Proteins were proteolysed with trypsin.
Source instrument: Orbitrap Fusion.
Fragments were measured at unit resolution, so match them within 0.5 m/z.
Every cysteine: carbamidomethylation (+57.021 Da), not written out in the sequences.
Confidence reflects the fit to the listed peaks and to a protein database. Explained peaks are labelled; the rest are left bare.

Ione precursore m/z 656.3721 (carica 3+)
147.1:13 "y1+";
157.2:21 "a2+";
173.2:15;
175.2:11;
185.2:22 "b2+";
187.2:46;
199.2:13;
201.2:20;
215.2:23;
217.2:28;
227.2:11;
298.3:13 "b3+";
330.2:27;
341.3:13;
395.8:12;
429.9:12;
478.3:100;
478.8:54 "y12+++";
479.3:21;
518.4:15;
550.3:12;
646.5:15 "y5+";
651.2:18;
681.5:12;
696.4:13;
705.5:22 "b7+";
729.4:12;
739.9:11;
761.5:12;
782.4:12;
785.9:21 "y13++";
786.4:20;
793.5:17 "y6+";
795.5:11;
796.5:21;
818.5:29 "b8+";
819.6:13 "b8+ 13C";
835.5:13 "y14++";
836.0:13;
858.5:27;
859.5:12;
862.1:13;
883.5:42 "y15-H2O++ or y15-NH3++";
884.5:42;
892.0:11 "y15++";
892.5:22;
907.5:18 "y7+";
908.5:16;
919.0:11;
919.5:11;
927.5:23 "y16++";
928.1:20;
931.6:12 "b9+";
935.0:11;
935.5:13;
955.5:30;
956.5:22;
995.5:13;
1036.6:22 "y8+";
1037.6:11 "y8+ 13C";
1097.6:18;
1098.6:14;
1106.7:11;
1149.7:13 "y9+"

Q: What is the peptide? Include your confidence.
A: IAIVHNGIIENFEELKK (high)

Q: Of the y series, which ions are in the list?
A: y1, y5, y6, y7, y8, y9, y12, y13, y14, y15 and y16.

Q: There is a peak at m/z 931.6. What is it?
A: m/z 931.6 corresponds to b9+, i.e. the first 9 residues (IAIVHNGII), charge 1+.

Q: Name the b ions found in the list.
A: b2, b3, b7, b8 and b9.

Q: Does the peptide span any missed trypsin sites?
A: Missed sites: 1, after K16.